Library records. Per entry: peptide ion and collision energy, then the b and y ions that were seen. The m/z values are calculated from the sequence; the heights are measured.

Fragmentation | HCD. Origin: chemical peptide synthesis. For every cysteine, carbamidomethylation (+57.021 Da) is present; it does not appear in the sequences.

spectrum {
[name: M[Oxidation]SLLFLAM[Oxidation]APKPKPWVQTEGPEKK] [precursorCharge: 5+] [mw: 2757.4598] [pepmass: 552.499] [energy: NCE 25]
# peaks
147.113 = 97 y1+; 235.075 = 469 b2+; 251.155 = 80 y4++; 279.666 = 380 y5++; 348.159 = 392 b3+; 433.563 = 82 y11+++; 461.243 = 146 b4+; 501.303 = 94 y4+
508.275 = 40 y9++; 551.310 = 47 y14+++; 558.325 = 312 y5+; 583.661 = 82 y15+++; 607.340 = 128 y16+++; 608.311 = 127 b5+; 649.841 = 81 y11++; 656.352 = 277 y17+++
680.031 = 866 y18+++; 691.374 = 77 b18+++; 717.726 = 1000 y19+++; 721.395 = 198 b6+; 762.414 = 109 y13++; 766.749 = 723 y20+++; 788.415 = 69 y7+; 804.443 = 202 y21+++
}

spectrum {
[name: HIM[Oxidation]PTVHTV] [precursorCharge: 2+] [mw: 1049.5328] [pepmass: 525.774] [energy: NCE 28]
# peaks
110.071 = 752 H immonium; 118.086 = 12 y1+; 219.134 = 297 y2+; 251.150 = 743 b2+; 298.647 = 11 b5++; 356.193 = 282 y3+; 398.186 = 151 b3+; 400.702 = 15 y7++
416.710 = 1000 b7++; 455.261 = 31 y4+; 457.244 = 39 y8++; 467.234 = 819 b8++; 556.309 = 19 y5+; 596.286 = 42 b5+; 653.362 = 292 y6+; 695.354 = 639 b6+
800.397 = 416 y7+; 832.413 = 156 b7+; 913.481 = 101 y8+
}

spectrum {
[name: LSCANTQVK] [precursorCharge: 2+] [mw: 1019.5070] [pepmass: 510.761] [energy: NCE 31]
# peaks
147.113 = 407 y1+; 201.123 = 496 b2+; 246.181 = 98 y2+; 361.154 = 35 b3+; 374.240 = 72 y3+; 410.703 = 615 y7++; 432.191 = 26 b4+; 454.219 = 306 y8++
475.287 = 179 y4+; 589.330 = 428 y5+; 660.367 = 814 y6+; 820.398 = 1000 y7+; 907.430 = 921 y8+
}

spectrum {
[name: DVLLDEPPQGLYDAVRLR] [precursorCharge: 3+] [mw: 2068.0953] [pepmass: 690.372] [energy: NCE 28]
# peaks
175.119 = 20 y1+; 215.103 = 366 b2+; 328.187 = 341 b3+; 441.271 = 47 b4+; 503.296 = 6 y8++; 531.806 = 9 y9++; 556.298 = 20 b5+; 595.836 = 9 y10++
614.410 = 53 y5+; 644.362 = 84 y11++; 685.340 = 21 b6+; 692.888 = 1000 y12++; 757.410 = 379 y13++; 814.923 = 976 y14++; 871.465 = 685 y15++; 928.007 = 262 y16++
}

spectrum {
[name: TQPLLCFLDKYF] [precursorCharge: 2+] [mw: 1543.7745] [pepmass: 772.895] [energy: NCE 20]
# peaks
166.086 = 46 y1+; 230.114 = 698 b2+; 327.166 = 13 b3+; 329.150 = 118 y2+; 440.250 = 49 b4+; 457.245 = 47 y3+; 553.334 = 74 b5+; 572.271 = 54 y4+
608.823 = 73 b10++; 658.341 = 1000 y10++; 685.356 = 34 y5+; 690.355 = 171 b11++; 713.365 = 52 b6+; 722.371 = 12 y11++; 832.424 = 38 y6+; 860.433 = 31 b7+
973.518 = 48 b8+; 992.455 = 104 y7+; 1088.544 = 52 b9+; 1105.539 = 64 y8+; 1216.639 = 94 b10+; 1218.623 = 17 y9+; 1315.676 = 732 y10+; 1379.703 = 30 b11+
}

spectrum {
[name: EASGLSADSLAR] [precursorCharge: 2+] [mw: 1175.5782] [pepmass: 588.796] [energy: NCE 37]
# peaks
175.119 = 166 y1+; 201.087 = 127 b2+; 246.156 = 61 y2+; 288.119 = 18 b3+; 345.140 = 24 b4+; 359.240 = 36 y3+; 360.188 = 2 y7++; 416.730 = 3 y8++
446.272 = 518 y4+; 458.225 = 12 b5+; 524.275 = 2 y11++; 545.257 = 13 b6+; 561.299 = 208 y5+; 632.336 = 299 y6+; 719.368 = 1000 y7+; 832.452 = 112 y8+
889.474 = 173 y9+; 976.506 = 231 y10+; 1047.543 = 11 y11+
}

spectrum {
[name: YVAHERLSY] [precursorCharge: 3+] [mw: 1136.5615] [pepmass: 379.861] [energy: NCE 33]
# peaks
182.081 = 449 y1+; 263.139 = 40 b2+; 269.113 = 87 y2+; 378.693 = 23 b6++; 382.197 = 28 y3+; 402.704 = 1000 y6++; 435.235 = 188 b7++; 438.222 = 305 y7++
478.751 = 25 b8++; 487.756 = 102 y8++; 538.298 = 163 y4+; 667.341 = 705 y5+; 804.400 = 354 y6+; 875.437 = 175 y7+
}

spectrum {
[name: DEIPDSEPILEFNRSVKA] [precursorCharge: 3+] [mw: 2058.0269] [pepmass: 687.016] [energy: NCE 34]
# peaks
218.150 = 172 y2+; 245.077 = 1000 b2+; 317.218 = 6 y3+; 358.161 = 52 b3+; 404.250 = 11 y4+; 532.298 = 17 y9++; 560.352 = 7 y5+; 588.840 = 5 y10++
637.367 = 168 y11++; 674.394 = 29 y6+; 701.888 = 23 y12++; 745.404 = 108 y13++; 802.918 = 49 y14++; 821.463 = 71 y7+; 851.444 = 339 y15++; 907.986 = 13 y16++
950.505 = 75 y8+; 1063.589 = 80 y9+; 1176.674 = 19 y10+; 1273.726 = 138 y11+
}

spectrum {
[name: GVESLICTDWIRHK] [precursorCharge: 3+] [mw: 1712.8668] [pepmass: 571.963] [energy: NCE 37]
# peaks
147.113 = 97 y1+; 157.097 = 636 b2+; 284.172 = 209 y2+; 286.140 = 60 b3+; 370.222 = 32 y5++; 373.172 = 23 b4+; 427.735 = 22 y6++; 440.273 = 343 y3+
478.259 = 70 y7++; 553.357 = 271 y4+; 558.274 = 470 y8++; 614.816 = 323 y9++; 671.358 = 78 y10++; 714.874 = 116 y11++; 715.858 = 53 b12++; 739.436 = 667 y5+
779.396 = 118 y12++; 854.463 = 371 y6+; 955.511 = 649 y7+; 1115.542 = 1000 y8+; 1228.625 = 241 y9+; 1274.609 = 27 b11+; 1341.710 = 12 y10+; 1430.710 = 17 b12+
}

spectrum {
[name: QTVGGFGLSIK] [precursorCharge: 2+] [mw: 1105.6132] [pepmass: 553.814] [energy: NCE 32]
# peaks
147.113 = 158 y1+; 230.114 = 118 b2+; 260.197 = 68 y2+; 329.182 = 19 b3+; 332.705 = 8 y6++; 347.229 = 173 y3+; 439.261 = 24 y9++; 460.313 = 24 y4+
517.334 = 212 y5+; 664.403 = 120 y6+; 721.424 = 233 y7+; 778.446 = 1000 y8+; 877.514 = 440 y9+; 978.562 = 79 y10+
}

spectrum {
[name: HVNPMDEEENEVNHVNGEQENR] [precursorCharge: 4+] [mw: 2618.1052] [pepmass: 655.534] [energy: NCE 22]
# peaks
175.119 = 31 y1+; 224.619 = 84 b4++; 237.135 = 59 b2+; 273.635 = 21 y4++; 289.162 = 46 y2+; 290.139 = 145 b5++; 347.652 = 154 b6++; 351.178 = 708 b3+
366.667 = 34 y6++; 412.174 = 148 b7++; 418.204 = 73 y3+; 423.689 = 27 y7++; 448.230 = 297 b4+; 473.223 = 17 y8++; 476.695 = 177 b8++; 513.570 = 83 y13+++
541.216 = 122 b9++; 541.752 = 67 y9++; 546.263 = 195 y4+; 556.584 = 66 y14+++; 579.271 = 527 b5+; 598.238 = 83 b10++; 598.774 = 315 y10++; 599.598 = 104 y15+++
642.612 = 24 y16+++; 648.308 = 835 y11++; 662.759 = 270 b11++; 680.955 = 33 y17+++; 694.298 = 488 b6+; 712.829 = 393 y12++; 732.327 = 111 y6+; 756.986 = 36 y19+++
769.851 = 1000 y13++; 823.340 = 407 b7+; 834.372 = 604 y14++; 837.844 = 25 b14++; 846.370 = 103 y7+; 898.893 = 205 y15++; 944.400 = 24 b16++; 945.438 = 44 y8+
952.383 = 268 b8+; 963.415 = 104 y16++; 1020.928 = 295 y17++; 1081.426 = 98 b9+; 1195.468 = 18 b10+; 1324.511 = 23 b11+
}

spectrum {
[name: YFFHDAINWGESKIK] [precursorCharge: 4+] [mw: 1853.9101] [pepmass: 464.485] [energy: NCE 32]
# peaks
147.113 = 461 y1+; 159.113 = 35 y4+++; 238.166 = 75 y4++; 260.197 = 166 y2+; 298.137 = 32 b4++; 302.687 = 18 y5++; 311.139 = 77 b2+; 331.198 = 82 y6++
355.650 = 74 b5++; 388.292 = 87 y3+; 391.169 = 38 b6++; 424.237 = 121 y7++; 466.577 = 38 y12+++; 475.324 = 469 y4+; 481.259 = 83 y8++; 515.600 = 68 y13+++
537.801 = 31 y9++; 564.623 = 58 y14+++; 604.366 = 361 y5+; 630.833 = 68 y11++; 661.388 = 1000 y6+; 699.362 = 157 y12++; 710.293 = 54 b5+; 781.330 = 234 b6+
798.367 = 21 b13++; 847.467 = 225 y7+; 894.414 = 107 b7+; 961.510 = 76 y8+; 1008.457 = 61 b8+
}

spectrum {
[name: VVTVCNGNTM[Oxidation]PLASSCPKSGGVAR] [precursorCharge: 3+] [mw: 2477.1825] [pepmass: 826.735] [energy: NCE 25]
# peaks
175.119 = 41 y1+; 199.144 = 432 b2+; 300.192 = 503 b3+; 386.227 = 46 y8++; 399.260 = 119 b4+; 459.267 = 40 y5+; 466.243 = 25 y9++; 509.759 = 39 y10++
546.299 = 35 y6+; 553.275 = 161 y11++; 559.291 = 57 b5+; 588.793 = 177 y12++; 645.335 = 29 y13++; 673.334 = 69 b6+; 693.862 = 656 y14++; 730.355 = 25 b7+
767.379 = 186 y15++; 771.447 = 123 y8+; 817.903 = 248 y16++; 874.925 = 173 y17++; 903.435 = 466 y18++; 931.478 = 25 y9+; 945.446 = 30 b9+; 960.457 = 579 y19++
1018.510 = 55 y10+; 1040.472 = 1000 y20++; 1090.006 = 189 y21++; 1092.481 = 23 b10+; 1105.542 = 97 y11+; 1140.530 = 300 y22++; 1176.579 = 66 y12+; 1386.716 = 131 y14+
}

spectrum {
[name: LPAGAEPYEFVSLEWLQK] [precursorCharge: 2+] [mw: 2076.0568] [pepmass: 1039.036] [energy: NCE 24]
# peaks
147.113 = 46 y1+; 211.144 = 96 b2+; 275.171 = 107 y2+; 282.181 = 91 b3+; 339.203 = 57 b4+; 388.255 = 127 y3+; 410.240 = 185 b5+; 539.282 = 936 b6+
574.335 = 185 y4+; 636.335 = 13 b7+; 703.377 = 96 y5+; 721.372 = 10 y11++; 769.898 = 83 y12++; 799.398 = 55 b8+; 816.461 = 46 y6+; 834.419 = 35 y13++
869.938 = 11 y14++; 898.449 = 21 y15++; 903.493 = 223 y7+; 928.441 = 110 b9+; 933.967 = 52 y16++; 982.494 = 587 y17++; 1002.562 = 90 y8+; 1075.510 = 69 b10+
1149.630 = 133 y9+; 1174.578 = 143 b11+; 1261.610 = 40 b12+; 1278.673 = 77 y10+; 1374.694 = 46 b13+; 1441.736 = 45 y11+; 1503.737 = 176 b14+; 1538.789 = 1000 y12+
1667.832 = 161 y13+; 1689.816 = 52 b15+; 1738.869 = 45 y14+; 1795.890 = 91 y15+; 1802.900 = 52 b16+; 1866.927 = 71 y16+; 1930.958 = 13 b17+
}